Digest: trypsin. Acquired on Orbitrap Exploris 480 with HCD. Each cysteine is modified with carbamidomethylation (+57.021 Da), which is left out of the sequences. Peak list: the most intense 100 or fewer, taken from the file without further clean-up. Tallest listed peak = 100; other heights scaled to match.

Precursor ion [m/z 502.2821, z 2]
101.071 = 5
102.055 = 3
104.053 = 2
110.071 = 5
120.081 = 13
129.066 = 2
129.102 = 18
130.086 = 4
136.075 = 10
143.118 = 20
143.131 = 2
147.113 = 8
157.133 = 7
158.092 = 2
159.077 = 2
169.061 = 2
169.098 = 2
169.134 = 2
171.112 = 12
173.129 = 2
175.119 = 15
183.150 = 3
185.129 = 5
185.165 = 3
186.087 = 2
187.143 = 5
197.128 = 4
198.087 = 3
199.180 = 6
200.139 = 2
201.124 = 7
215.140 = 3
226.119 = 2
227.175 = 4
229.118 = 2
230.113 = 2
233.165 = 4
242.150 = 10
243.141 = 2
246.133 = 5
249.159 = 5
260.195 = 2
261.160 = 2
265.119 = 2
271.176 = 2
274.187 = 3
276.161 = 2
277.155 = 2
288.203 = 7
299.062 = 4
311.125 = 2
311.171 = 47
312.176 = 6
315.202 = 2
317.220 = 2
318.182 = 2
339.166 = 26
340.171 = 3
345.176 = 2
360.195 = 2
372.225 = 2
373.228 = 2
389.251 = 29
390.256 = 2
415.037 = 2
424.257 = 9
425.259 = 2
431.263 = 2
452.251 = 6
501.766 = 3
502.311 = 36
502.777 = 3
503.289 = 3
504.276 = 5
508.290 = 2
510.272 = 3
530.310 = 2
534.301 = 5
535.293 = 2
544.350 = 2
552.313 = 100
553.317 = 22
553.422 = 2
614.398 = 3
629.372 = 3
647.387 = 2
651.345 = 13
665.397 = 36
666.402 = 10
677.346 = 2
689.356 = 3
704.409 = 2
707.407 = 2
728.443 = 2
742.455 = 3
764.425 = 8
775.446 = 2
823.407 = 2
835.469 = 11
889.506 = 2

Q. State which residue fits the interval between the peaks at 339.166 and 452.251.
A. Spacing 113.085 -> leucine or isoleucine (L/I), residue mass 113.084.

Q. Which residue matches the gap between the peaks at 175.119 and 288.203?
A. Difference 113.084, in line with leucine or isoleucine (L/I) (residue mass 113.084).

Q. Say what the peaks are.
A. 552.313 [y4]; 311.171 [a4]; 665.397 [y5]; 389.251 [y3]; 339.166 [b4]; 553.317 [y4 isotope]; 143.118 [int(GL-CO)]; 175.119 [y1]; 171.112 [int(GL)]; 666.402 [y5 isotope]; 136.075 [imm(Y)]; 424.257 [a5]; 288.203 [y2]; 452.251 [b5]; 312.176 [a4 isotope]; 199.180 [int(LI-CO)]; 534.301 [y4-H2O]; 187.143 [int(TL-CO)]; 101.071 [imm(Q)]; 249.159 [int(IY-CO)]; 197.128 [int(TL-H2O)]; 227.175 [int(LI)]; 340.171 [b4 isotope]; 215.140 [int(TL)]; 198.087 [a3]; 271.176 [y2-NH3]; 390.256 [y3 isotope]; 425.259 [a5 isotope]; 158.092 [y1-NH3]; 277.155 [int(IY)]; 169.061 [b2]; 372.225 [y3-NH3]; 265.119 [int(YT)]; 647.387 [y5-H2O]

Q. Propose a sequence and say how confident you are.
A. [-17.0265]-QGGLIYTLR [near certain, 99%]

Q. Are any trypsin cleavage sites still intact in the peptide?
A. There are none.

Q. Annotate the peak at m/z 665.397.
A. m/z 665.397 is labelled y5, which refers to the last 5 residues (IYTLR), charge 1+.